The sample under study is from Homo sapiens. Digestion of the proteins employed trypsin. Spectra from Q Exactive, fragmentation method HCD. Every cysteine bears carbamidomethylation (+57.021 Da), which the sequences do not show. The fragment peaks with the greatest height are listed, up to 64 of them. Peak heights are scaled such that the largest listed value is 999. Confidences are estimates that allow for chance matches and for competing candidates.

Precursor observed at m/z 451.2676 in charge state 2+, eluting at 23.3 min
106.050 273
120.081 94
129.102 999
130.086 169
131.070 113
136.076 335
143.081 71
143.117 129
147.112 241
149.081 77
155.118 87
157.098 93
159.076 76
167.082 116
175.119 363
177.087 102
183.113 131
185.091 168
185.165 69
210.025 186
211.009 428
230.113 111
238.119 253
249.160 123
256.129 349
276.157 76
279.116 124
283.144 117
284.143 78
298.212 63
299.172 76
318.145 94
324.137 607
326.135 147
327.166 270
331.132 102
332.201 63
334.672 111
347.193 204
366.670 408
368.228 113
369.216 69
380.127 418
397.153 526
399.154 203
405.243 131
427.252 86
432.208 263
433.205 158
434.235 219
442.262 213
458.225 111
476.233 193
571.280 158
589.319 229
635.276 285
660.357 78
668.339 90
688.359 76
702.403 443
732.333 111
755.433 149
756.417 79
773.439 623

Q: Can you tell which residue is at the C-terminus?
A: Lysine, symbol K.

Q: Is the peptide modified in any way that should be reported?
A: None to report.

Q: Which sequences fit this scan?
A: KALIEAEK
Match probability: 0.90
Other candidates: n/a

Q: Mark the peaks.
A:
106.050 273 unknown
120.081 94 unknown
129.102 999 y1-H2O
130.086 169 y1-NH3
131.070 113 unknown
136.076 335 unknown
143.081 71 unknown
143.117 129 unknown
147.112 241 y1
149.081 77 unknown
155.118 87 unknown
157.098 93 unknown
159.076 76 unknown
167.082 116 unknown
175.119 363 unknown
177.087 102 unknown
183.113 131 b2-NH3
185.091 168 unknown
185.165 69 unknown
210.025 186 unknown
211.009 428 unknown
230.113 111 unknown
238.119 253 unknown
249.160 123 unknown
256.129 349 unknown
276.157 76 y2
279.116 124 unknown
283.144 117 unknown
284.143 78 unknown
298.212 63 internal-ALI
299.172 76 unknown
318.145 94 unknown
324.137 607 unknown
326.135 147 unknown
327.166 270 unknown
331.132 102 unknown
332.201 63 unknown
334.672 111 unknown
347.193 204 y3
366.670 408 unknown
368.228 113 unknown
369.216 69 b7-H2O++
380.127 418 unknown
397.153 526 unknown
399.154 203 unknown
405.243 131 unknown
427.252 86 internal-ALIE
432.208 263 unknown
433.205 158 unknown
434.235 219 unknown
442.262 213 precursor-H2O++
458.225 111 y4-H2O
476.233 193 y4
571.280 158 unknown
589.319 229 y5
635.276 285 unknown
660.357 78 unknown
668.339 90 unknown
688.359 76 unknown
702.403 443 y6
732.333 111 unknown
755.433 149 b7
756.417 79 y7-NH3
773.439 623 y7

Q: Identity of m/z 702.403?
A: m/z 702.403 is identified as y6, representing the last 6 residues (LIEAEK), charge 1+.

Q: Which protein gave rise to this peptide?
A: Erlin-2 (ERLIN2, O94905), residues 213 to 220.

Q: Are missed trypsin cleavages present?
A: 1, on the C-terminal side of K1.